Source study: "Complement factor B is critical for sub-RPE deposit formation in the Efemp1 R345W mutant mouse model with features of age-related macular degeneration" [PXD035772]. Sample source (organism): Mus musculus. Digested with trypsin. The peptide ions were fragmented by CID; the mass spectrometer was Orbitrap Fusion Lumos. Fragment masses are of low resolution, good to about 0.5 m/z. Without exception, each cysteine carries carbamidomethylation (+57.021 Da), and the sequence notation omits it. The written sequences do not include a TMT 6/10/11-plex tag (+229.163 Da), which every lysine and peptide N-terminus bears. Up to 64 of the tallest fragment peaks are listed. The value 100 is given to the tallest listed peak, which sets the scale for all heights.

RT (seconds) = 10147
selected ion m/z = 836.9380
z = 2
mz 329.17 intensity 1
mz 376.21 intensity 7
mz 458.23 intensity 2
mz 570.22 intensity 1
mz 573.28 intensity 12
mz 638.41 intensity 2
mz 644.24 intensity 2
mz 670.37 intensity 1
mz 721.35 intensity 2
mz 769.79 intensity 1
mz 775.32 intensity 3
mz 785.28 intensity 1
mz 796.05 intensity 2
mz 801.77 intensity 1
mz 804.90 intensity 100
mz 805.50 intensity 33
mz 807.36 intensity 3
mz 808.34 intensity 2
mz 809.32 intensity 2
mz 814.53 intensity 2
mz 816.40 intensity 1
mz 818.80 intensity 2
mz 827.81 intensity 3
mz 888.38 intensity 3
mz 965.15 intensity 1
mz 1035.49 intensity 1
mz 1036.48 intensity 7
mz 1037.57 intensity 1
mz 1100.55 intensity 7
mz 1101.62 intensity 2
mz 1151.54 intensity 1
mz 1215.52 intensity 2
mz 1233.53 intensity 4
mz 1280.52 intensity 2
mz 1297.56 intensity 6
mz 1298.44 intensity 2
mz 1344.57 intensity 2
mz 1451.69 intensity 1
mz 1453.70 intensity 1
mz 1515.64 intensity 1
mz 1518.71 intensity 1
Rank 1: VEDAMLM[+15.9949]FDK
Confidence: very high
Alternative assignments: none in contention
Mods: oxidation on M7; Elemental formula: C68[13C]8H123N13[15N]2O22S2; Calculated monoisotopic mass: 1671.8618 Da; Precursor mass error: -0.2 ppm; Intensity explained: 20%; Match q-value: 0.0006; Precursor neutral mass: 1671.861 Da
Annotated peaks:
573.28,b3
376.21,y1
1100.55,y7
1297.56,b9
827.81,precursor-H2O 2+
888.38,b6
775.32,b5
1344.57,y9
1298.44,b9 13C
1101.62,y7 13C
1035.49,b7